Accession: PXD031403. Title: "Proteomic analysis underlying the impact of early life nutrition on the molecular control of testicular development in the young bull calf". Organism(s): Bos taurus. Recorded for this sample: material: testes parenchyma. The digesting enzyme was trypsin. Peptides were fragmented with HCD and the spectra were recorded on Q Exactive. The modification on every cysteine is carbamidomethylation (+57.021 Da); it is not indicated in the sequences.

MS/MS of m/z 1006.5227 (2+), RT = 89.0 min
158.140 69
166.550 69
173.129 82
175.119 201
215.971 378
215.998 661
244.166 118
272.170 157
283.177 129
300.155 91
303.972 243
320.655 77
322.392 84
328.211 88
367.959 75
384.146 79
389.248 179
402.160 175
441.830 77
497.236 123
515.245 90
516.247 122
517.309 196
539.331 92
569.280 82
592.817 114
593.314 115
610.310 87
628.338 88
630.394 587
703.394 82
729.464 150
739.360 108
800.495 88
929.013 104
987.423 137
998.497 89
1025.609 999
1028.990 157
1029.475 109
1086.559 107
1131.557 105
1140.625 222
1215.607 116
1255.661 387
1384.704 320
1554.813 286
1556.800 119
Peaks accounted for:
175.119 y1+
389.248 y3+
517.309 y4+
630.394 y5+
729.464 y6+
800.495 y7+
1025.609 y9+
1140.625 y10+
1255.661 y11+
1384.704 y12+
1554.813 y14+
300.155 b3+
515.245 b6+
987.423 b10+
497.236 b6-H2O+
610.310 b7-H2O+
739.360 b8-H2O+
Matches: {"ALDGTGLEDDPQAVLQTIR": 0.99}
Chemical formula: C85H142N24O32
Precursor mass error: +4.3 ppm
Share of listed intensity explained: 51%
Bond coverage: 13 of 18
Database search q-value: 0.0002
From protein: Sulfhydryl oxidase (QSOX2, E1BBS6)
Neutral mass: 2011.031 Da
Order taken from the database: A1-D3, G4-T5, P11-Q12, T17-I18